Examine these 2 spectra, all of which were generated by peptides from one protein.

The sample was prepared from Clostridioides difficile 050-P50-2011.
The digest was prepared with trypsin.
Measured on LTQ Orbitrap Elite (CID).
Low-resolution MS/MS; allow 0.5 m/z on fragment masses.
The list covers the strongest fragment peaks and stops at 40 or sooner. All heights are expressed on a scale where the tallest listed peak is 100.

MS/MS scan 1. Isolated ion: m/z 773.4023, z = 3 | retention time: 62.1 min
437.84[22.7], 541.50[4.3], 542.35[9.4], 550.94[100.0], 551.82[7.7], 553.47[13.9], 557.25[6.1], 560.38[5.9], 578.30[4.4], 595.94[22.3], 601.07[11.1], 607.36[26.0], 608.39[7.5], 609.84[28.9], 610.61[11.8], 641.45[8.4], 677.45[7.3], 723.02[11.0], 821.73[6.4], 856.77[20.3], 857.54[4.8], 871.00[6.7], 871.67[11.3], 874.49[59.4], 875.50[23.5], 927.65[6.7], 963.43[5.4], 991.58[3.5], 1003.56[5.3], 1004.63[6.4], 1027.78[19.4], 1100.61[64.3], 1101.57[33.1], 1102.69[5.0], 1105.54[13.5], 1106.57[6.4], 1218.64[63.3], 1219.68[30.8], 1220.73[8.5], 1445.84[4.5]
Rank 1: TYEAIVKGENIPEPGIPESFK (99%)
Ion assignments:
550.94	y10++
1100.61	y10+
1218.64	b11+
874.49	y8+
1101.57	y10+ iso1
1219.68	b11+ iso1
609.84	b11++
607.36	y5+
875.50	y8+ iso1
437.84	y8++
856.77	b16++
1027.78	y19++
553.47	b10++
1105.54	b10+
601.07	b11-H2O++
723.02	b13++
608.39	y5+ iso1
677.45	b6+
871.00	y16++
927.65	y17++
821.73	y15++
1106.57	b10+ iso1
560.38	b5-H2O+
1003.56	y9+
578.30	b5+
991.58	b9+

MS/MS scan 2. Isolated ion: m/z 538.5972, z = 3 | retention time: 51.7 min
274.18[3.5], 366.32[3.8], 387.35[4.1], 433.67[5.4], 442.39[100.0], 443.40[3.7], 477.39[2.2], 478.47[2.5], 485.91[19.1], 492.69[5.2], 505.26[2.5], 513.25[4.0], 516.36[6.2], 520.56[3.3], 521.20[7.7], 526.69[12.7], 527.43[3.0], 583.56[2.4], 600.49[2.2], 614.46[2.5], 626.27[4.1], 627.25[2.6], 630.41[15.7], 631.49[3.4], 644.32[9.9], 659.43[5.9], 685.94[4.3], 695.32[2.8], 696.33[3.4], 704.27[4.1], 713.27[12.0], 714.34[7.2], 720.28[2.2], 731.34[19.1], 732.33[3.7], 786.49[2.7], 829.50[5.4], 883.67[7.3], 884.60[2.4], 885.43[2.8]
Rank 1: ENGDDLSPGVNELVR (99%)
Ion assignments:
442.39	y8++
485.91	y9++
731.34	b7+
630.41	y5+
713.27	b7-H2O+
644.32	b6+
883.67	y8+
516.36	y4+
685.94	y13++
626.27	b6-H2O+
387.35	y3+
513.25	b5-H2O+
366.32	b7++
732.33	b7+ iso1
274.18	y2+
631.49	y5+ iso1
885.43	b9+
786.49	y7+
884.60	y8+ iso1

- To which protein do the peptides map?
  DNA-directed RNA polymerase subunit beta (rpoB, Q18CF1).

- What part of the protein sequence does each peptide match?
  ENGDDLSPGVNELVR (909-923), TYEAIVKGENIPEPGIPESFK (1122-1142).

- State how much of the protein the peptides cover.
  Coverage: 36 of 1238 residues, 3%.